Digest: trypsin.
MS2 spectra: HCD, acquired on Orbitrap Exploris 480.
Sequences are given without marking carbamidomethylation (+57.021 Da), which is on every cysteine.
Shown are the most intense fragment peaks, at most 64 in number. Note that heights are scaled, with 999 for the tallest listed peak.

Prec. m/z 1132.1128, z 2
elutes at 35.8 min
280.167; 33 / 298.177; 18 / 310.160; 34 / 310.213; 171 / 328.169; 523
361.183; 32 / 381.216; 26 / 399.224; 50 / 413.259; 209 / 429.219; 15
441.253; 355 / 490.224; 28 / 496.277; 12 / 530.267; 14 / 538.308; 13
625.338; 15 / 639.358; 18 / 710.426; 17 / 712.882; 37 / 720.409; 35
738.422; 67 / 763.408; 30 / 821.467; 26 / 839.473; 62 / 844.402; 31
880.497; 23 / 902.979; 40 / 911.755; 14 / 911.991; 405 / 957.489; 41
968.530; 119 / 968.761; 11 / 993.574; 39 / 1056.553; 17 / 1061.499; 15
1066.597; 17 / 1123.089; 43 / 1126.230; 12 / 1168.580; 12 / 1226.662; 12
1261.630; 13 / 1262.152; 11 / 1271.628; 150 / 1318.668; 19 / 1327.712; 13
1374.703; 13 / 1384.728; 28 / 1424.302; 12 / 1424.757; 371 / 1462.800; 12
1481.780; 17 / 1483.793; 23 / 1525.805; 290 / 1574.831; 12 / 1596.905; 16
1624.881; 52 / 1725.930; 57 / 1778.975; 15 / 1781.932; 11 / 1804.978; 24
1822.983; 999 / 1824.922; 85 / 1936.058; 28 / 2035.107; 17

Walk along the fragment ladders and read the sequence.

The precursor ion at m/z 1132.1128 carries charge 2+, so its neutral mass is 2262.211 Da.

Start at 19.018 (water plus a proton) and follow the y series from the C-terminus:
y ion 361.183: +342.165 = a mass that would fit R + W
y ion 490.224: +129.041 = E
y ion 844.402: +354.178 = K(+226.08)
y ion 957.489: +113.087 = L/I
y ion 1056.553: +99.064 = V
y ion 1226.662: +170.109 = a mass that would fit A + V, or G + L/I
y ion 1327.712: +101.050 = T
y ion 1424.757: +97.045 = P
y ion 1525.805: +101.048 = T
y ion 1624.881: +99.076 = V
y ion 1725.930: +101.049 = T
y ion 1822.983: +97.053 = P
y ion 1936.058: +113.075 = L/I
y ion 2035.107: +99.049 = V
Last y ion to whole peptide (MH+): 228.11 = a mass that would fit D + L/I, or E + V, or M + P

b ions in order from the N-terminus, measured from a proton (1.007):
b ion 328.169: +327.162 = a stretch that the mass alone does not identify
b ion 441.253: +113.084 = L/I
b ion 538.308: +97.055 = P
b ion 639.358: +101.050 = T
b ion 738.422: +99.064 = V
b ion 839.473: +101.051 = T

The steps fix <gap 228.11>VLPTVTPT<gap 170.109>VLK[+226.0776]E<gap 342.165>, where a mass stands for residues that they leave open. Each L may be isoleucine.

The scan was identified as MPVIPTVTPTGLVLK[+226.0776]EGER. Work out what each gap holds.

The gap of 228.11 is MP, calculated 228.093.
The gap of 170.109 is GL, calculated 170.106.
The gap of 342.165 is GER, calculated 342.165.
The whole peptide comes to 2262.212 Da, against 2262.211 measured.

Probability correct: 0.90
Peak labels: 1822.983 is y15; 328.169 is b3; 911.991 is y15++; 1424.757 is y11; 441.253 is b4; 1525.805 is y12; 413.259 is a4; 310.213 is int. PVI; 968.530 is y16++; 738.422 is b7; 839.473 is b8; 1725.930 is y14; 1624.881 is y13; 399.224 is int. PTVT; 957.489 is y6; 902.979 is y15-H2O++; 712.882 is y11++; 720.409 is b7-H2O; 310.160 is b3-H2O; 280.167 is int. PTV-H2O; 361.183 is y3; 844.402 is y5; 763.408 is y12++; 1936.058 is y16; 490.224 is y4; 821.467 is b8-H2O; 1804.978 is y15-H2O; 639.358 is b6; 298.177 is int. PTV; 1066.597 is y18++; 710.426 is a7; 2035.107 is y17; 1056.553 is y7; 1327.712 is y10; 538.308 is b5; 1226.662 is y9; 496.277 is int. PTVTP